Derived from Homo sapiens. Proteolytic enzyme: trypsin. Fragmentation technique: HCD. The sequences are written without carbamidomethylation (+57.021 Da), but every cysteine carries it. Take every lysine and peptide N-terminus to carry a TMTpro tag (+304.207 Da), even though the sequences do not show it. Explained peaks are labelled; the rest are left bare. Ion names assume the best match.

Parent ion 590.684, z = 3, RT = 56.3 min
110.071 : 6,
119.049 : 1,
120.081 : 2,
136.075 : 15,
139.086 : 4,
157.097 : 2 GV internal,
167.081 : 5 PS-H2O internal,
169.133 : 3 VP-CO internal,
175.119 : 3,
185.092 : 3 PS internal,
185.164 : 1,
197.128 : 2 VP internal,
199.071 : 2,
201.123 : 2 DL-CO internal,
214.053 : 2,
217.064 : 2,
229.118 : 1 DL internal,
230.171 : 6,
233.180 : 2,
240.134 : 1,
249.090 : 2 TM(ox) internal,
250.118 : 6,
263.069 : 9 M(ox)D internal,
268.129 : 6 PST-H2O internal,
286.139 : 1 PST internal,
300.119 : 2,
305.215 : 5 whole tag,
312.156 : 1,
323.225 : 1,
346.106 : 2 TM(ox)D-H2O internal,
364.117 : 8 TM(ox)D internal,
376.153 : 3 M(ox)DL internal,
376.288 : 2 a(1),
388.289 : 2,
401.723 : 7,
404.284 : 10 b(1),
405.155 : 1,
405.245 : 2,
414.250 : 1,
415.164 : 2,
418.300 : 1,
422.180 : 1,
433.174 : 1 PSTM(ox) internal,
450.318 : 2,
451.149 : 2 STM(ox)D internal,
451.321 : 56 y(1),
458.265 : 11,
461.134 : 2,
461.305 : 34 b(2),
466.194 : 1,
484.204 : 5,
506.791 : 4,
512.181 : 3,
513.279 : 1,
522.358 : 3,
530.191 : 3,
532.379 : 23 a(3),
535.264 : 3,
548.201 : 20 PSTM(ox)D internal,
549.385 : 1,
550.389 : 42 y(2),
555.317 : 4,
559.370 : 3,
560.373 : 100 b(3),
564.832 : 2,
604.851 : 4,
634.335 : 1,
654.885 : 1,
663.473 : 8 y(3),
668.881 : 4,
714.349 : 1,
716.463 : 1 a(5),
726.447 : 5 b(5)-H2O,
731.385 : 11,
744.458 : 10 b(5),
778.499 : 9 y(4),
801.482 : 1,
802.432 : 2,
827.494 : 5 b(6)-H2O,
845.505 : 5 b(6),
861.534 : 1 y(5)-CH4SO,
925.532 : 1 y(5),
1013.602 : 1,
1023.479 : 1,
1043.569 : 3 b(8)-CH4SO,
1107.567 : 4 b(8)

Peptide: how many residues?
It has 11 residues.

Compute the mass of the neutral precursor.
A neutral mass of 1769.030 Da follows from (m/z − 1.00728) × 3.

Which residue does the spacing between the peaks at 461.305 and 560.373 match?
The interval measures 99.068 and matches valine (V), residue mass 99.068.

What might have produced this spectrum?
1. VGVPSTM(ox)DLVK (almost certain, 99%)

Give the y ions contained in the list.
y1, y2, y3, y4 and y5.

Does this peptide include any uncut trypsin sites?
None present.

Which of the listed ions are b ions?
b1, b2, b3, b5, b6 and b8.

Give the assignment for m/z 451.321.
m/z 451.321 corresponds to y(1), i.e. the last residue (K), charge 1+.